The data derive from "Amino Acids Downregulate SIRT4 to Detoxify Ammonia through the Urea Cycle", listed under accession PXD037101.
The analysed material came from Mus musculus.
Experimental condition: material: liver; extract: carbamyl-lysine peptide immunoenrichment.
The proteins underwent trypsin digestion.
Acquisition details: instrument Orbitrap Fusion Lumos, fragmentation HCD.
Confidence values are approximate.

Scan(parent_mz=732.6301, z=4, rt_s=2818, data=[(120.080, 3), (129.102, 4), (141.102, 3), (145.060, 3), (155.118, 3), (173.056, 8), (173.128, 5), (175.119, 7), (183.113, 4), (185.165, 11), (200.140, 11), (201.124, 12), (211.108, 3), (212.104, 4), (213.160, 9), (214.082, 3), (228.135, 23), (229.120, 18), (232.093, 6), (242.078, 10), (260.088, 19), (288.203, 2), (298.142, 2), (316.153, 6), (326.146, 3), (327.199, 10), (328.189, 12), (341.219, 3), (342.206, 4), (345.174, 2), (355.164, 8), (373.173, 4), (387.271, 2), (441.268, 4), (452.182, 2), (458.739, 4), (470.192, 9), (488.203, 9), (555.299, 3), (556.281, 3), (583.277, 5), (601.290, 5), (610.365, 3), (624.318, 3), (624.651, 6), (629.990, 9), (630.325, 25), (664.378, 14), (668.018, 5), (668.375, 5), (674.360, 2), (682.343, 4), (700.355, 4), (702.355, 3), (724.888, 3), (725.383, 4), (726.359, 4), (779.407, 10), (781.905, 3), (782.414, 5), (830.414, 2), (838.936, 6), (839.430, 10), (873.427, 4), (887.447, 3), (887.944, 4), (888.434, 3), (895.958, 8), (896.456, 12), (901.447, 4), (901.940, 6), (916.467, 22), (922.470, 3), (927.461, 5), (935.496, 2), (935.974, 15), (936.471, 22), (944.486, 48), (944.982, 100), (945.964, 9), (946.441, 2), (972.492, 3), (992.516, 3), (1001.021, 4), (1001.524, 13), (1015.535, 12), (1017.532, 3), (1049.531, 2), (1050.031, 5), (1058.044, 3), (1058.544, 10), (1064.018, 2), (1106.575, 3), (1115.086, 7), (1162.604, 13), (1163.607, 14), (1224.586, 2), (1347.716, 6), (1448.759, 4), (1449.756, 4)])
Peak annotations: 175.119 -> y1 +R, 288.203 -> y2 +I, 387.271 -> y3 +V, 664.378 -> y5 +NY, 779.407 -> y6 +D, 916.467 -> y7 +H, 458.739 -> y7++, 1015.535 -> y8 +V, 1162.604 -> y9 +F, 1347.716 -> y10 +K[Carbamidomethyl], 674.360 -> y10++, 1448.759 -> y11 +T, 724.888 -> y11++, 781.905 -> y12++ +N, 838.936 -> y13++ +N, 895.958 -> y14++ +N, 944.486 -> y15++ +P, 629.990 -> y15+++, 1001.021 -> y16++ +L, 1058.044 -> y17++ +N, 173.056 -> b2 +DG, 260.088 -> b3 +S, 373.173 -> b4 +I, 488.203 -> b5 +D, 601.290 -> b6 +L, 700.355 -> b7 +V, 927.461 -> b9 +IN, 830.414 -> y13-NH3++, 887.447 -> y14-NH3++, 935.974 -> y15-NH3++, 992.516 -> y16-NH3++, 1049.531 -> y17-NH3++, 242.078 -> b3-H2O, 355.164 -> b4-H2O, 470.192 -> b5-H2O, 583.277 -> b6-H2O, 682.343 -> b7-H2O, 145.060 -> a2, 232.093 -> a3, 298.142 -> internal SID-H2O, 316.153 -> internal SID, 326.146 -> internal PNN, 328.189 -> internal DLV, 341.219 -> internal INL, 342.206 -> internal IDL, 726.359 -> internal PNNNTK[Carbamidomethyl], 120.080 -> Imm-F, 839.430 -> y13++ iso1, 887.944 -> y14-NH3++ iso1, 896.456 -> y14++ iso1, 936.471 -> y15-NH3++ iso1, 944.982 -> y15++ iso1, 1050.031 -> y17-NH3++ iso1, 1163.607 -> y9 iso1, 1449.756 -> y11 iso1
Putative IDs: {"DGSIDLVINLPNNNTK[Carbamidomethyl]FVHDNYVIR": "good"}
Mods: carbamidomethylation on K16; Molecular formula: C129H203N37O41; Monoisotopic mass: 2926.4937 Da; Precursor mass error: -0.8 ppm; Matched intensity: 66%; Bonds covered: 22 of 24; Organism: Mus musculus; Neutral mass: 2926.491 Da; Order not shown by the fragments: D1-G2, N21-Y22